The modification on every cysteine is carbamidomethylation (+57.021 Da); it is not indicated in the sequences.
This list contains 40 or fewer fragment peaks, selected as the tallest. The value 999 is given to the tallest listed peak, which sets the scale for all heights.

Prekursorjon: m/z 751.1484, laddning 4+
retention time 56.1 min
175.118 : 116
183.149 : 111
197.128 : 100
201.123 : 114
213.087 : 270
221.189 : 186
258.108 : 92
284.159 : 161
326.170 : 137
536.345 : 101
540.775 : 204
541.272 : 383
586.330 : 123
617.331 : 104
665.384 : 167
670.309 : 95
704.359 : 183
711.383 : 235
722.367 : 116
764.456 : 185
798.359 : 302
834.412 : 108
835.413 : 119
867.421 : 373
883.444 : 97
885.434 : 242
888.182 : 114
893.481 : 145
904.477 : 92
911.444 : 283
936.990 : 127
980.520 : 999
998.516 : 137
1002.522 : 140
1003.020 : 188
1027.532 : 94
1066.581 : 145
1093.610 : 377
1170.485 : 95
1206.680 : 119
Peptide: KYETLSYLPDLSQEQLLSEVEYLLK - probable, 90%
Modifications: none | Formula: C138H217N29O45 | Calculated monoisotopic mass: 3000.5583 Da | Matched intensity: 57% | Bonds covered: 11 of 24 | Precursor neutral mass: 3000.564 Da
Interpreted peaks: y4 at 536.345, y5 at 665.384, y6 at 764.456, y7 at 893.481, y8 at 980.520, y9 at 1093.610, y10 at 1206.680, y17^2+ at 1002.522, b6 at 722.367, b7 at 885.434, b8 at 998.516, b14^2+ at 834.412, b5-H2O at 617.331, b6-H2O at 704.359, b7-H2O at 867.421, b17-NH3^2+ at 1003.020, int(LS) at 201.123, int(PD) at 213.087, int(QE) at 258.108, int(LPD) at 326.170

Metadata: Sample origin: Nicotiana benthamiana. The study asks how TOR kinase regulates the chloroplast ppGpp synthase RSH3. Proteomic runs in Nicotiana benthamiana leaves test proximity labelling of proteins by TurboID-LST8 against a TurboID-YFP control (with or without co-expressed RSH3-GFP, 30 min or 2 h biotin). They also map phosphosites on immunoprecipitated RSH3 N-terminal region-GFP after TOR inhibition with AZD-8055 or a mock control. Sample details: material: leaf; treatment: vehicle (DMSO). Digestion protease: trypsin. Data were collected with HCD fragmentation on Q Exactive.